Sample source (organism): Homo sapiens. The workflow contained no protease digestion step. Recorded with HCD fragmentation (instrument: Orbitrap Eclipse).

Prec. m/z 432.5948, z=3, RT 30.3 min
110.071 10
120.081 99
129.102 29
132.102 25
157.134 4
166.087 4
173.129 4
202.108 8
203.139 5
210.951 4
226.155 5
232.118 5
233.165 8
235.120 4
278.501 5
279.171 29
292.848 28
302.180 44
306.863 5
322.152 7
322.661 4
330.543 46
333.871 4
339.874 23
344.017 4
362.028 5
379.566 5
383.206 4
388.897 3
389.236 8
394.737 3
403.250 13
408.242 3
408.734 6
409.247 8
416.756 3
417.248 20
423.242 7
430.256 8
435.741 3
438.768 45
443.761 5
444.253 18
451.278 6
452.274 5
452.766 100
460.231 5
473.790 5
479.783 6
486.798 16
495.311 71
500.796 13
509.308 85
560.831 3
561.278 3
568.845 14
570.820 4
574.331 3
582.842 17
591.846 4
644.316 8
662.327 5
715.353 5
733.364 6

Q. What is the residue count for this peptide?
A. Peptide length = 11 residues.

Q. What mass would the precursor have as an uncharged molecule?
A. A neutral mass of 1294.763 Da follows from (m/z − 1.00728) × 3.

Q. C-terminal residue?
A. L/I, leucine or isoleucine.

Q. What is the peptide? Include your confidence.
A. RPRKTGHALFL
Confidence: 99%

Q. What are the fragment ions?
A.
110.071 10 H immonium
120.081 99 F immonium
129.102 29 n/a
132.102 25 y1
157.134 4 n/a
166.087 4 n/a
173.129 4 n/a
202.108 8 n/a
203.139 5 n/a
210.951 4 n/a
226.155 5 n/a
232.118 5 n/a
233.165 8 n/a
235.120 4 n/a
278.501 5 n/a
279.171 29 y2
292.848 28 n/a
302.180 44 n/a
306.863 5 n/a
322.152 7 n/a
322.661 4 n/a
330.543 46 n/a
333.871 4 n/a
339.874 23 n/a
344.017 4 n/a
362.028 5 n/a
379.566 5 n/a
383.206 4 n/a
388.897 3 n/a
389.236 8 n/a
394.737 3 n/a
403.250 13 n/a
408.242 3 b7-H2O 2+
408.734 6 b7-NH3 2+
409.247 8 n/a
416.756 3 n/a
417.248 20 b7 2+
423.242 7 n/a
430.256 8 n/a
435.741 3 n/a
438.768 45 n/a
443.761 5 y8 2+
444.253 18 b8-NH3 2+
451.278 6 n/a
452.274 5 n/a
452.766 100 b8 2+
460.231 5 n/a
473.790 5 n/a
479.783 6 n/a
486.798 16 n/a
495.311 71 n/a
500.796 13 b9-NH3 2+
509.308 85 b9 2+
560.831 3 n/a
561.278 3 n/a
568.845 14 n/a
570.820 4 n/a
574.331 3 b10-NH3 2+
582.842 17 b10 2+
591.846 4 n/a
644.316 8 n/a
662.327 5 n/a
715.353 5 n/a
733.364 6 n/a

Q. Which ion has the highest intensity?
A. Peak at m/z 452.766, assigned b8 2+: the first 8 residues (RPRKTGHA), charge 2+.

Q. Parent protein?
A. Ectoderm-neural cortex protein 1 (ENC1, O14682), residues 289 to 299.

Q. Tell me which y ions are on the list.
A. y1, y2 and y8.